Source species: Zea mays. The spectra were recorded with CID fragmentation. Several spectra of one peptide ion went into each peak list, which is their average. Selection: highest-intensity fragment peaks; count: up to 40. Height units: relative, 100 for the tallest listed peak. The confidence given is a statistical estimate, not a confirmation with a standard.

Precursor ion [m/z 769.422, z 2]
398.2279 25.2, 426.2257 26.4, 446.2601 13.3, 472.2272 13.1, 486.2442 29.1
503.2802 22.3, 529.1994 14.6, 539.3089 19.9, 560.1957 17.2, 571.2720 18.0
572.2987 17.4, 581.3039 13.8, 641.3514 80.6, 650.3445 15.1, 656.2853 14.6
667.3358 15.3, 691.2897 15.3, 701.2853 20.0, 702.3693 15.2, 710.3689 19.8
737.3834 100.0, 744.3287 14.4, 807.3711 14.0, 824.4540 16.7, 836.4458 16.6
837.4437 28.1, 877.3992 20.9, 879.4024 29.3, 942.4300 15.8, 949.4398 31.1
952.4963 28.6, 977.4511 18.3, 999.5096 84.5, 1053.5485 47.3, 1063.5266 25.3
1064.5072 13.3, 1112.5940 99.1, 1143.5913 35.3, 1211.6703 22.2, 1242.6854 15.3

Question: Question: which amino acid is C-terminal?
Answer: R = arginine.

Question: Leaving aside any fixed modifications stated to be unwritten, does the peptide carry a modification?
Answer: No.

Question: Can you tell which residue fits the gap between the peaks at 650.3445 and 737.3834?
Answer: Gap: 87.0389 | Match: serine (S) | Residue mass: 87.0320

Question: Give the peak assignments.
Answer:
y4+ 446.2601
y5+ 503.2802
y6+ 650.3445
y7+ 737.3834
y8+ 836.4458
y9+ 999.5096
y10+ 1112.5940
y11+ 1211.6703
b5+ 426.2257
b6+ 539.3089
b7+ 702.3693
a5+ 398.2279

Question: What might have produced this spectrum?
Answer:
  PAASVLYVSFGSIAR | 99%

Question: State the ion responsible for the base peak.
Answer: The identity of the m/z 737.3834 peak is y7+: the last 7 residues (SFGSIAR), charge 1+.